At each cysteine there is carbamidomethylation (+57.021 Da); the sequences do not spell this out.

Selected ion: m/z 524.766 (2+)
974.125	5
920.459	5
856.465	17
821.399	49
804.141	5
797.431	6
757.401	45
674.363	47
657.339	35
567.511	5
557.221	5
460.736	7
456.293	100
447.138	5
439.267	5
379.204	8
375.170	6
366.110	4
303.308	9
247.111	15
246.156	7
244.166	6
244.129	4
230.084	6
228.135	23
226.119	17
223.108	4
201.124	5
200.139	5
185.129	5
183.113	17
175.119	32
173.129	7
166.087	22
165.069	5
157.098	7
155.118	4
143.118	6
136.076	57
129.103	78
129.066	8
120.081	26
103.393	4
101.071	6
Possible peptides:
* GAVM[Oxidation]W[Dioxidation]PLAR (confidence 90%)
Modifications: oxidation on M4 and dioxidation on W5
Matched intensity: 56%
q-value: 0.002
Protein match: Collagenase 3 (MMP13, A0A2B4SM34)
Location: 250-258
Protein's organism: Stylophora pistillata
Marked peaks:
974.125	5 "none"
920.459	5 "y7"
856.465	17 "y7-64"
821.399	49 "y6"
804.141	5 "none"
797.431	6 "none"
757.401	45 "y6-64"
674.363	47 "y5"
657.339	35 "y5-17"
567.511	5 "none"
557.221	5 "none"
460.736	7 "y7^2"
456.293	100 "y4"
447.138	5 "none"
439.267	5 "y4-17"
379.204	8 "none"
375.170	6 "b4"
366.110	4 "int. M[Oxidation]W[Dioxidation]"
303.308	9 "none"
247.111	15 "int. VM[Oxidation]"
246.156	7 "y2"
244.166	6 "none"
244.129	4 "none"
230.084	6 "none"
228.135	23 "b3"
226.119	17 "none"
223.108	4 "none"
201.124	5 "none"
200.139	5 "a3"
185.129	5 "int. LA"
183.113	17 "none"
175.119	32 "y1"
173.129	7 "none"
166.087	22 "none"
165.069	5 "none"
157.098	7 "none"
155.118	4 "none"
143.118	6 "none"
136.076	57 "none"
129.103	78 "none"
129.066	8 "b2"
120.081	26 "none"
103.393	4 "none"
101.071	6 "a2"

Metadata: Sampled organism(s): Stylophora pistillata. Proteolytic enzyme: trypsin. Source instrument: Q Exactive HF.